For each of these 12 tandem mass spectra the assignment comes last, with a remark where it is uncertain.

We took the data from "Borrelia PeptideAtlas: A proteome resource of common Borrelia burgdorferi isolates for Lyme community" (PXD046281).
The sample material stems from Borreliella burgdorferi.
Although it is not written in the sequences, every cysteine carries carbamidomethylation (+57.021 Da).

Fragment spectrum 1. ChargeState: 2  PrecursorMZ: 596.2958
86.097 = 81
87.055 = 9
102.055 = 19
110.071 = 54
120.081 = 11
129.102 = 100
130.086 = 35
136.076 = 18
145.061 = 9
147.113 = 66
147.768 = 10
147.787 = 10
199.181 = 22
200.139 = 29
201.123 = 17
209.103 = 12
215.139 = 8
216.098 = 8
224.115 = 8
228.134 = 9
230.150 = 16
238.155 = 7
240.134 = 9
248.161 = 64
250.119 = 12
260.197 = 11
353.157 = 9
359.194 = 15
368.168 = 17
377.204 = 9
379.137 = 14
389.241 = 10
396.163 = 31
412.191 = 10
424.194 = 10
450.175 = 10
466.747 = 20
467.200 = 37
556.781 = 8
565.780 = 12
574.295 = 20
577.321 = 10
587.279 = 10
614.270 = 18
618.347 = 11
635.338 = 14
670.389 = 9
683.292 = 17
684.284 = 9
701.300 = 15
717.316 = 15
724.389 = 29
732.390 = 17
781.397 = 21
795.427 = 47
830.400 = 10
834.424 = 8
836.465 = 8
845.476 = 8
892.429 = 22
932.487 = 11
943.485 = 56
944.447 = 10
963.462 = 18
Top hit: not identified
Measured neutral mass: 1190.577 Da

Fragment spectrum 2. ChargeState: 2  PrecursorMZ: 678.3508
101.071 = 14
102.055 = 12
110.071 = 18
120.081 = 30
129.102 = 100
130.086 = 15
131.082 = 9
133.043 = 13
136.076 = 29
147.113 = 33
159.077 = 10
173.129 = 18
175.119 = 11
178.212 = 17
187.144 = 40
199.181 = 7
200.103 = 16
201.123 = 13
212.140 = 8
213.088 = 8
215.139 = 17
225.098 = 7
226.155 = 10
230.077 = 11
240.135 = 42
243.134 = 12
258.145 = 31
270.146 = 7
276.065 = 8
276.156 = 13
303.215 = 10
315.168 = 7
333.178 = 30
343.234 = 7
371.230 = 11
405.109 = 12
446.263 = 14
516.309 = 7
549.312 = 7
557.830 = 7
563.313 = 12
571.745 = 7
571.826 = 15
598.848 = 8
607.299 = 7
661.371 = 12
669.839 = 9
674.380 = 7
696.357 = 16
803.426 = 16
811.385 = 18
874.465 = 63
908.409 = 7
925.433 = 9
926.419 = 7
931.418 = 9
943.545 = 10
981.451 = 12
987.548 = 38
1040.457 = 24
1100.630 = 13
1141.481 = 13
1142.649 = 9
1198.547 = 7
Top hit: not identified
Measured neutral mass: 1354.687 Da

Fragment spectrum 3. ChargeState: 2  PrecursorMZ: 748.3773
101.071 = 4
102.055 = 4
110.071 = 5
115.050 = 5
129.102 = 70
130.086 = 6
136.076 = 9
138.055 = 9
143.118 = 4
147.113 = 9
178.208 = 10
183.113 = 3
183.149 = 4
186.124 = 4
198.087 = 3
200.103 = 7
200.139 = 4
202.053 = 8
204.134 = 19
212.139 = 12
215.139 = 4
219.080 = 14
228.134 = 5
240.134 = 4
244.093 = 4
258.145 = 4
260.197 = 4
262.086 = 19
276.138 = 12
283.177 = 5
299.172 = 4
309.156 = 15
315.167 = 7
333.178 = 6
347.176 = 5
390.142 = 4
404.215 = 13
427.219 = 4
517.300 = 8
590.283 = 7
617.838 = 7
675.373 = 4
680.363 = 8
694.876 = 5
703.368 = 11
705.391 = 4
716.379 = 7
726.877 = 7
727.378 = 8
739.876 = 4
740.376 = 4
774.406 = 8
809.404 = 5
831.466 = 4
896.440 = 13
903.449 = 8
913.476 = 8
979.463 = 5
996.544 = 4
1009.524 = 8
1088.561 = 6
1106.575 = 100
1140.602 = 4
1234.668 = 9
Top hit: [+42.0106]-AM[+15.9949]KPLSEYLAEGK isolated at M+1 (0.99)
Formula: C66H107N15O22S
Calculated monoisotopic mass: 1493.7436 Da
Backbone bonds with an ion: 11 of 12
Measured neutral mass: 1494.740 Da (M+1 peak)
Annotation: {"1106.575": "y10", "129.102": "y1-H2O", "204.134": "y2", "896.440": "y8", "404.215": "y4", "703.368": "internal PLSEYL", "1234.668": "y11", "147.113": "y1", "136.076": "imm Y", "517.300": "y5", "1009.524": "y9", "680.363": "y6", "590.283": "internal PLSEY", "315.167": "y3-H2O", "617.838": "y11++", "333.178": "y3", "1088.561": "y10-H2O", "130.086": "y1-NH3", "809.404": "y7", "186.124": "y2-H2O", "427.219": "internal PLSE", "102.055": "imm E"}

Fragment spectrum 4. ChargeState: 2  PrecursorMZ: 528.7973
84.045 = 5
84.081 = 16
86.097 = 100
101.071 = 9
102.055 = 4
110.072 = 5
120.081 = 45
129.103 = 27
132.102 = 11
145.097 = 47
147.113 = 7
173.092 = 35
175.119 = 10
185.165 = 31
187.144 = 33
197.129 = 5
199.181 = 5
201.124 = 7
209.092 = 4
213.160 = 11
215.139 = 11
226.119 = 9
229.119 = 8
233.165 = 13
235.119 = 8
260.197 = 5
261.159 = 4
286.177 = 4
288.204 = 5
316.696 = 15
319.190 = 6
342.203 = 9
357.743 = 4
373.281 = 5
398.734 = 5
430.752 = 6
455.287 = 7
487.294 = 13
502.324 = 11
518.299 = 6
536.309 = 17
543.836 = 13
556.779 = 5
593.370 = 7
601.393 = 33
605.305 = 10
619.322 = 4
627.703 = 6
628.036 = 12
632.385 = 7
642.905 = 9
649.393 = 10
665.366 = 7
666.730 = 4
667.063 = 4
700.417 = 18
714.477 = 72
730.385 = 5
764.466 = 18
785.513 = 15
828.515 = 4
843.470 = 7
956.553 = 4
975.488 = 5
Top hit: [+42.0106]-GNELN[+0.9840]ILIK (0.99)
Formula: C47H81N11O16
Calculated monoisotopic mass: 1055.5863 Da
Backbone bonds with an ion: 5 of 8
Measured neutral mass: 1055.580 Da
Annotation: {"86.097": "imm L/I", "714.477": "y6", "601.393": "y5", "129.103": "y1-H2O", "84.081": "imm K-NH3", "342.203": "internal LN[+0.9840]I", "455.287": "internal LN[+0.9840]IL", "147.113": "y1", "84.045": "imm E-H2O", "373.281": "y3", "260.197": "y2", "102.055": "imm E", "357.743": "y6++"}

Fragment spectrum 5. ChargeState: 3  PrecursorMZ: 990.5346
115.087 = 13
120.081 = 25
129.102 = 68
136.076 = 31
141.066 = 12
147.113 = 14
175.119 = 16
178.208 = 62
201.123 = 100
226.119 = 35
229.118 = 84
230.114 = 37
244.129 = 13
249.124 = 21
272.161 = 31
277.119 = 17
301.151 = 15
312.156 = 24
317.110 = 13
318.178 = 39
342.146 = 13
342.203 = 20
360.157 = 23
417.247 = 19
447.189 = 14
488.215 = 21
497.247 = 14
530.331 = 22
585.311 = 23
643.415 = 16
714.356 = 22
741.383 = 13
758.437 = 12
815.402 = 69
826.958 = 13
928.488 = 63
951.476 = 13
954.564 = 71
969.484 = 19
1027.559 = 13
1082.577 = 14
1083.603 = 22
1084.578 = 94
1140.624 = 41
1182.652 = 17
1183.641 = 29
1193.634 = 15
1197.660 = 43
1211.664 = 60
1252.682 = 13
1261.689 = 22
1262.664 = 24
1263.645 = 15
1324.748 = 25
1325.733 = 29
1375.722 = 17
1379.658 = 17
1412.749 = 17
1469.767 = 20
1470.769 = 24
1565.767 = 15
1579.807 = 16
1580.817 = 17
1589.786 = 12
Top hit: unassigned
Measured neutral mass: 2968.582 Da

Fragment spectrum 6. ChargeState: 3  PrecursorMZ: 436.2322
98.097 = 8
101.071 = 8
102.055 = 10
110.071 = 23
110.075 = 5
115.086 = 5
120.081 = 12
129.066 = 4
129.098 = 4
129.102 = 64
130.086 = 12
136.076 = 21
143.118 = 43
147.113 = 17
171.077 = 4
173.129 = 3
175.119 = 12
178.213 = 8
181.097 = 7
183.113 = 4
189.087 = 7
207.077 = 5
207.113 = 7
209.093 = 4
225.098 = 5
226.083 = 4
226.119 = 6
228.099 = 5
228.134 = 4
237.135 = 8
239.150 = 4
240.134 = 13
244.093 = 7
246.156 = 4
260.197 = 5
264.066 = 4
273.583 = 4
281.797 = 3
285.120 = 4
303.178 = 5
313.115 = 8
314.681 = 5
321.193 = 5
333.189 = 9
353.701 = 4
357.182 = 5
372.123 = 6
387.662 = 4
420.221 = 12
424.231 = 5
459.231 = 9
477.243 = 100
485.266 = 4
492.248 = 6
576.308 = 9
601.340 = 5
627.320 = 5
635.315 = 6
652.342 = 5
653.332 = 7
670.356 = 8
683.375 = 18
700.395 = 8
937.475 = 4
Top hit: [+42.0106]-QKVSTGSVGSSAR isolated at M+1 (0.99)
Formula: C52H92N18O21
Calculated monoisotopic mass: 1304.6684 Da
Backbone bonds with an ion: 7 of 12
Measured neutral mass: 1305.675 Da (M+1 peak)
Annotation: {"477.243": "y5", "175.119": "y1", "420.221": "y4", "576.308": "y6", "459.231": "y5-H2O", "333.189": "y3", "101.071": "imm Q", "171.077": "b1", "246.156": "y2"}

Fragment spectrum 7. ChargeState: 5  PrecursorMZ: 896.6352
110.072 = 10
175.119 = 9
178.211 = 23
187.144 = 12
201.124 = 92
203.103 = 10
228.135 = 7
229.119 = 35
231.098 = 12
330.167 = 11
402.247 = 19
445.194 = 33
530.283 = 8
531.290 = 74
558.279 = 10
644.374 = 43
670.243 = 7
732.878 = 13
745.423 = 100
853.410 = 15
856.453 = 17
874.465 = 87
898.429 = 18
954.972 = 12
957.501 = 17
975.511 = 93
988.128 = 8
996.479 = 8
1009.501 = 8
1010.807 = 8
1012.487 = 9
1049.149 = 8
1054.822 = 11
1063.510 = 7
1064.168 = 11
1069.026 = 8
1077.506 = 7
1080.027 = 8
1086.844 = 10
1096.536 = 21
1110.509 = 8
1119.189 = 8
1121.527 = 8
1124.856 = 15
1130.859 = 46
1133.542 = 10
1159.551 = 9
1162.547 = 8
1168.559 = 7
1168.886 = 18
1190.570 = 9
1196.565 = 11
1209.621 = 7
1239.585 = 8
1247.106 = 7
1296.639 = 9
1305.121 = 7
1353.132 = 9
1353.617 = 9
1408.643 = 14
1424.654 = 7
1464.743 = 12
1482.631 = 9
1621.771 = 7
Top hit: DITDIQGETHKADQDKIDIELDNIHESDSNITETIENLR isolated at M+1 (0.60) or DITDIQGETHKADQDKIDIELDNIHESDSN[+0.9840]ITETIENLR (0.15) or DITDIQGETHKADQDKIDIELDN[+0.9840]IHESDSNITETIENLR (0.15)
Measured neutral mass: 4478.140 Da (M+1 peak)
Annotation (first sequence): {"745.423": "y6", "975.511": "y8", "201.124": "a2", "874.465": "y7", "531.290": "y4", "1130.859": "b30+++", "644.374": "y5", "229.119": "b2", "445.194": "b4", "402.247": "y3", "1168.886": "b31+++ isotope", "898.429": "b16++", "957.501": "y8-H2O", "856.453": "y7-H2O", "954.972": "b17++", "231.098": "internal ET", "330.167": "b3", "558.279": "b5", "110.072": "imm H", "1133.542": "b20++", "203.103": "internal ET-CO", "1012.487": "b18++", "175.119": "y1", "996.479": "b26+++", "1069.026": "b19++", "1162.547": "y20-H2O++", "1110.509": "b10", "530.283": "a5", "1168.559": "b31+++", "228.135": "internal NI"}

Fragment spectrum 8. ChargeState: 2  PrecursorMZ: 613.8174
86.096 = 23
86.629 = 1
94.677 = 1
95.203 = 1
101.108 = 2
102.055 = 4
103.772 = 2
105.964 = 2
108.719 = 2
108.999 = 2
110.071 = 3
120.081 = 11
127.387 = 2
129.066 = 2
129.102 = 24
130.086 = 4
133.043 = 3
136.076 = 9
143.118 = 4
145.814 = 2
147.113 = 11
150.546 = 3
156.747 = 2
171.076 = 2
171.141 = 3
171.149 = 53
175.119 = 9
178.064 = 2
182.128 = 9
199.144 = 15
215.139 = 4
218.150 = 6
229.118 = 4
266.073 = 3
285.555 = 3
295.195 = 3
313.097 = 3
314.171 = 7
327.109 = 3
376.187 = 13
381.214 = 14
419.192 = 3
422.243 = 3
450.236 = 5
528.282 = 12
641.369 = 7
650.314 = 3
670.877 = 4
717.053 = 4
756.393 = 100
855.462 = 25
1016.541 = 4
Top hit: IN[+0.9840]ELN[+0.9840]LFFSK (0.99)
Formula: C58H87N11O18
Calculated monoisotopic mass: 1225.6231 Da
Backbone bonds with an ion: 6 of 9
Measured neutral mass: 1225.620 Da
Annotation: {"756.393": "y6", "129.102": "y1-H2O", "86.096": "imm L/I", "381.214": "y3", "376.187": "internal N[+0.9840]LF", "528.282": "y4", "120.081": "imm F", "147.113": "y1", "641.369": "y5", "102.055": "imm E", "130.086": "y1-NH3", "229.118": "b2", "101.108": "imm K"}

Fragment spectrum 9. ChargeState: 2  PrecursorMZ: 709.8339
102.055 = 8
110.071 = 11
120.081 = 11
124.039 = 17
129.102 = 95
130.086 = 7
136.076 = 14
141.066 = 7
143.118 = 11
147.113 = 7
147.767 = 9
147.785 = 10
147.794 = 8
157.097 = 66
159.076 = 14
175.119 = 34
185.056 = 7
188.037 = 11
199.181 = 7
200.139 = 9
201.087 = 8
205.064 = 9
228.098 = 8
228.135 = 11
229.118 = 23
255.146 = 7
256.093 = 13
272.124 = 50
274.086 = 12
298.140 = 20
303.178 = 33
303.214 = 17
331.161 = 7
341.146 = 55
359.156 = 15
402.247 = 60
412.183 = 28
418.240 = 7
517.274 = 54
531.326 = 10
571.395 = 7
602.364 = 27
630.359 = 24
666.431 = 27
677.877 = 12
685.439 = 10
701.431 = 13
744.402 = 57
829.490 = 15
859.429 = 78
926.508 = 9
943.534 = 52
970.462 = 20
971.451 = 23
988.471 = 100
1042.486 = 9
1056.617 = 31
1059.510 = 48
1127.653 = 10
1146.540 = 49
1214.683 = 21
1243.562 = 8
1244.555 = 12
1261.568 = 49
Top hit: [+42.0106]-LDSAEDNLDVQR isolated at M+2 (0.99)
Formula: C57H93N17O25
Calculated monoisotopic mass: 1415.6529 Da
Backbone bonds with an ion: 11 of 11
Measured neutral mass: 1417.653 Da (M+2 peak)
Annotation: {"988.471": "y8", "859.429": "y7", "402.247": "y3", "744.402": "y6", "517.274": "y4", "1146.540": "y10", "1261.568": "y11", "1059.510": "y9", "175.119": "y1", "303.178": "y2", "630.359": "y5", "229.118": "internal LD", "971.451": "y8-NH3", "970.462": "y8-H2O", "159.076": "internal SA", "1244.555": "y11-H2O isotope", "228.135": "internal NL", "200.139": "internal NL-CO", "1042.486": "y9-NH3", "201.087": "internal AE", "1243.562": "y11-H2O", "102.055": "imm E", "141.066": "internal SA-H2O"}

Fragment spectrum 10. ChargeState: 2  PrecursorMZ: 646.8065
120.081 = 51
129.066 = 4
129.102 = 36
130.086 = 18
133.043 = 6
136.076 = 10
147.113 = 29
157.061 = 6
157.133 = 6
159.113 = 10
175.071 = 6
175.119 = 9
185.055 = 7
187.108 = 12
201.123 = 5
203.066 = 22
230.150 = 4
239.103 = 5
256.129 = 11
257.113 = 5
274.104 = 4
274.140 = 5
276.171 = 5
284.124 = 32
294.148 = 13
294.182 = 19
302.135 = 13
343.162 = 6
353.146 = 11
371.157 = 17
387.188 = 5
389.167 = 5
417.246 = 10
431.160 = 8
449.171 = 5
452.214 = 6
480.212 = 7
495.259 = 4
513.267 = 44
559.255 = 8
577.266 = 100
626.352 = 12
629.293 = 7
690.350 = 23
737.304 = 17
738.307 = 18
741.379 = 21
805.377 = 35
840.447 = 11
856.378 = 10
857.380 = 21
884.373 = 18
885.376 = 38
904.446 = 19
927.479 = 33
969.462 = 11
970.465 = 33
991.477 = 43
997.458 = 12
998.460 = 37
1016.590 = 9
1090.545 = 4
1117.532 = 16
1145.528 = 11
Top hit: N[+0.9840]SVSVDLPGEM[+15.9949]K (0.99)
Formula: C53H89N13O22S
Calculated monoisotopic mass: 1291.5966 Da
Backbone bonds with an ion: 9 of 11
Organism: Borreliella burgdorferi
Measured neutral mass: 1291.598 Da
Annotation: {"577.266": "y5", "513.267": "y5-CH4SO", "991.477": "y9", "129.102": "y1-H2O", "805.377": "y7", "927.479": "y9-CH4SO", "284.124": "b3-H2O", "147.113": "y1", "690.350": "y6", "203.066": "b2", "741.379": "y7-CH4SO", "904.446": "y8", "130.086": "y1-NH3", "371.157": "b4-H2O", "302.135": "b3", "294.148": "y2", "626.352": "y6-CH4SO", "840.447": "y8-CH4SO", "431.160": "internal PGEM[+15.9949]", "559.255": "y5-H2O", "185.055": "b2-H2O", "480.212": "y4", "175.071": "a2", "389.167": "b4", "274.140": "a3", "230.150": "y2-CH4SO", "1090.545": "y10"}

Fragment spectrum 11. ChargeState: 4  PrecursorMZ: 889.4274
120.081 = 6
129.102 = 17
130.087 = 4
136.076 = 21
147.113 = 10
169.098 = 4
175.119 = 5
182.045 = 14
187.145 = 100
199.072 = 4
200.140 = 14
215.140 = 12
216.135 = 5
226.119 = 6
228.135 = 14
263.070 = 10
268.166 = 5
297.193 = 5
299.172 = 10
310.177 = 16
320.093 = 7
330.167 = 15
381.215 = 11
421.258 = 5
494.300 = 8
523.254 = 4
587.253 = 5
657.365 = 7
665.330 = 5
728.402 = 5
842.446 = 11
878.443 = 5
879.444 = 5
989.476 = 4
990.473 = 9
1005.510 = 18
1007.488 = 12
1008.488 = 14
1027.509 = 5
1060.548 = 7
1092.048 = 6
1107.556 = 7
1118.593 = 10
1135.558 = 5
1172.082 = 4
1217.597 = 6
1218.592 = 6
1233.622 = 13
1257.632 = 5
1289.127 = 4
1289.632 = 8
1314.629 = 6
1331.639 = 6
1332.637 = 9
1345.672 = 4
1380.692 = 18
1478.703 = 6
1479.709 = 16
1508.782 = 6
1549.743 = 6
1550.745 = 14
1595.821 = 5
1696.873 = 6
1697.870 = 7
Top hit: TIDM[+15.9949]GPAVISM[+15.9949]HSPM[+15.9949]EITSKFDLYNAYLAYK (0.99)
Formula: C159H244N36O50S3
Calculated monoisotopic mass: 3553.6819 Da
Backbone bonds with an ion: 18 of 30
Measured neutral mass: 3553.680 Da
Annotation: {"187.145": "a2", "136.076": "imm Y", "1380.692": "y11", "1005.510": "y8", "129.102": "y1-H2O", "310.177": "y2", "330.167": "b3", "1233.622": "y10", "215.140": "b2", "842.446": "y7", "381.215": "y3", "263.070": "internal DM[+15.9949]", "1118.593": "y9", "147.113": "y1", "494.300": "y4", "657.365": "y5", "320.093": "internal DM[+15.9949]G", "1697.870": "y14 isotope", "226.119": "internal GPA", "120.081": "imm F", "1508.782": "y12", "1092.048": "y18++", "1696.873": "y14", "728.402": "y6", "268.166": "internal PAV", "1595.821": "y13", "1135.558": "y19++", "216.135": "internal SK", "169.098": "internal PA", "130.087": "y1-NH3"}

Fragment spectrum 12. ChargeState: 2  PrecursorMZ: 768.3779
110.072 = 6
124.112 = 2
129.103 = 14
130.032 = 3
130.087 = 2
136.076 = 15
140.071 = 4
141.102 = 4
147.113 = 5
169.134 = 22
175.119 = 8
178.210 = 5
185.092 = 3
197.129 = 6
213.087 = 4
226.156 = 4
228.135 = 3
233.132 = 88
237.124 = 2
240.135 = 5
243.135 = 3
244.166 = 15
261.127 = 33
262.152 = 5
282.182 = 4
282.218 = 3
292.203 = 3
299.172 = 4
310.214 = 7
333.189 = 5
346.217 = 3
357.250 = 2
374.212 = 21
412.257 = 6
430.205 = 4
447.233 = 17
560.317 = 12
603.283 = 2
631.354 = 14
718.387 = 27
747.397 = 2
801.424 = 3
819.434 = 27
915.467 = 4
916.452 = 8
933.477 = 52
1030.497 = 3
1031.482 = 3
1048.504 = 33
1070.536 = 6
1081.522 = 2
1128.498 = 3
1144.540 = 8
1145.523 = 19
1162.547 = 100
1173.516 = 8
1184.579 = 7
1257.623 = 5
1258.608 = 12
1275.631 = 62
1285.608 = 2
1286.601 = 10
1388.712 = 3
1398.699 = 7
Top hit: unidentified
Measured neutral mass: 1534.741 Da